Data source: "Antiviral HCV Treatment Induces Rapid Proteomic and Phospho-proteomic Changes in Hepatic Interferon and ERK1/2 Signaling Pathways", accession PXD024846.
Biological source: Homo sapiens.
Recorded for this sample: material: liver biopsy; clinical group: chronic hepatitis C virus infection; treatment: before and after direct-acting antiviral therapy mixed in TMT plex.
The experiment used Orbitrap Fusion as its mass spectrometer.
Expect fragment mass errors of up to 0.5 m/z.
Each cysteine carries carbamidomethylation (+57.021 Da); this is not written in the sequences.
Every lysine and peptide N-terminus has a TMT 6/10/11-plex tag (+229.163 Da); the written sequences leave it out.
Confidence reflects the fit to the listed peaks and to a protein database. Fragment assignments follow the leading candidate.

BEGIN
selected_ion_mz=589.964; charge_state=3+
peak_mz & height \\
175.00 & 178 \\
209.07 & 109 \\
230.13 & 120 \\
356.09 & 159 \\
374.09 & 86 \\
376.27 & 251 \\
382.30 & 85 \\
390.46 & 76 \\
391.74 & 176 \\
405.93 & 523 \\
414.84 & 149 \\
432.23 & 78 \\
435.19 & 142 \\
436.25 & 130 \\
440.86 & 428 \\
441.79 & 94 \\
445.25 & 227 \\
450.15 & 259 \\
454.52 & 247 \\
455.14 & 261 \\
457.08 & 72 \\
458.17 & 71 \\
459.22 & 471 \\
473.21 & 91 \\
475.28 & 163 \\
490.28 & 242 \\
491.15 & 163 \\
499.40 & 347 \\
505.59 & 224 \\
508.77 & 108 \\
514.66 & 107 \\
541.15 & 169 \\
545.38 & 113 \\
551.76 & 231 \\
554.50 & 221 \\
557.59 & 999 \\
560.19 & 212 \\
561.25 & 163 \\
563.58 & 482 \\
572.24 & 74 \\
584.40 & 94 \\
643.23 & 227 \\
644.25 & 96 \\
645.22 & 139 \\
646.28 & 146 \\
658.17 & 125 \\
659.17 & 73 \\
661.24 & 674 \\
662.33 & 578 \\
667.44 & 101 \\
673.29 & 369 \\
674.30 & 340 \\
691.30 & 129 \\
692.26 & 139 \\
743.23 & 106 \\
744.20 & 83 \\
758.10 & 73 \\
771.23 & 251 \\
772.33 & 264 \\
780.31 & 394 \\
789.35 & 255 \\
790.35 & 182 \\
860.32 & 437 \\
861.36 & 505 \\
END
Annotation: 175.00 (y1); 435.19 (y3); 661.24 (y5); 789.35 (y6); 860.32 (y7); 499.40 (y8^2); 584.40 (y10^2); 658.17 (b4); 771.23 (b5); 455.14 (b6^2); 667.44 (b10^2); 643.23 (y5-18); 772.33 (y6-17); 356.09 (b2-98); 560.19 (b4-98); 673.29 (b5-98); 405.93 (b6-98^2); 743.23 (a5); 490.28 (b7^2 or y8-18^2); 692.26 (y12-98^2 or b11-98^2); 557.59 (precursor-98^3)
Best candidate: GS[Phospho]FGLHAQPEFLR
Assignment confidence: 0.99
Theoretical neutral mass: 1766.8708 Da; Explained intensity: 43%; Bonds covered: 8 of 12; Order not shown by the fragments: G1-F3, P9-E10, F11-L12